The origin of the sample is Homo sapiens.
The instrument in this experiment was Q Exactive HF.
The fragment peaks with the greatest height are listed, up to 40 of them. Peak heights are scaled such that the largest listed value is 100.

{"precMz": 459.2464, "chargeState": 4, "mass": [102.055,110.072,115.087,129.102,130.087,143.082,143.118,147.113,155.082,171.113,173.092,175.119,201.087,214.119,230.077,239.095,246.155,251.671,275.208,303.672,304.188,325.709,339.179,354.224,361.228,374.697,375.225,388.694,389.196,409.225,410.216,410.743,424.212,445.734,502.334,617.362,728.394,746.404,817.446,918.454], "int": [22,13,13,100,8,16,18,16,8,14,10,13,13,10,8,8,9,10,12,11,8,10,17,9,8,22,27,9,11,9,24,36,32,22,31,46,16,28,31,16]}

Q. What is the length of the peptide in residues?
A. Residues: 18.

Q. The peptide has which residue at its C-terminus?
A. That is lysine (K).

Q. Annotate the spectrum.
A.
147.113	y1 +K
275.208	y2 +K
502.334	y5 +GGL
251.671	y5++
617.362	y6 +D
746.404	y7 +E
817.446	y8 +A
409.225	y8++
388.694	b7++
424.212	b8++ +A
918.454	b9 +A
129.102	y1-H2O
130.087	y1-NH3
728.394	y7-H2O
354.224	b3-H3PO4
304.188	b6-H3PO4++
375.225	b8-H3PO4++
410.743	b9-H3PO4++
115.087	internal-AA-CO
143.082	internal-AA
143.118	internal-VA-CO
155.082	internal-PG
171.113	internal-VA
173.092	internal-AE-CO
201.087	internal-AE
214.119	internal-AAA
230.077	internal-DGG
102.055	immonium E

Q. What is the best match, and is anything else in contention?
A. RKS[Phospho]PGVAAAVAEDGGLKK
Reliability: very high, 99%
Other candidates: none

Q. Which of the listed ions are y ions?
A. y1, y2, y5, y6, y7 and y8.